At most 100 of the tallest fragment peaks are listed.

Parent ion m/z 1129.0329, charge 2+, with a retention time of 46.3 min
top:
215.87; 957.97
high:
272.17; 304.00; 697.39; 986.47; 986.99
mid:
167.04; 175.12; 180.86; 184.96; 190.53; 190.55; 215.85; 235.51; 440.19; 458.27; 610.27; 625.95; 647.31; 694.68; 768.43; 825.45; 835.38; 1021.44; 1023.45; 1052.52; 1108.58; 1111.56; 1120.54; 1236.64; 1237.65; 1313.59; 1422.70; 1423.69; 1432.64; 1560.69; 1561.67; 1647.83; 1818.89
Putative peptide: GPM[Oxidation]GPPGPQGEQGPEGAPAASVPR - favoured, 65%; alternatively GPMGPP[Oxidation]GPQGEQGPEGAPAASVPR - outside chance, 25%
Organism: Bos taurus
Observed mass: 2256.051 Da
Fragment annotation (first sequence): 175.12 [y1+], 272.17 [y2+], 458.27 [y4+], 697.39 [y7+], 768.43 [y8+], 825.45 [y9+], 1108.58 [y12+], 1236.64 [y13+], 1422.70 [y15+], 1647.83 [y17+], 610.27 [b7+], 835.38 [b9+], 1021.44 [b11+], 1432.64 [b15+], 1560.69 [b17+], 1120.54 [parent-NH3++], 1237.65 [y13+ isotope], 1423.69 [y15+ isotope]

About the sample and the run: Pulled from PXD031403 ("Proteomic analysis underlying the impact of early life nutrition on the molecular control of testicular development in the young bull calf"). Source organism: Bos taurus. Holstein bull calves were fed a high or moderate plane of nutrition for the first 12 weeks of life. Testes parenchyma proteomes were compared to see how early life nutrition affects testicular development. Recorded for this sample: material: testes parenchyma. The peptides come from proteins digested with trypsin. The peptide ions were fragmented by HCD; the mass spectrometer was Q Exactive.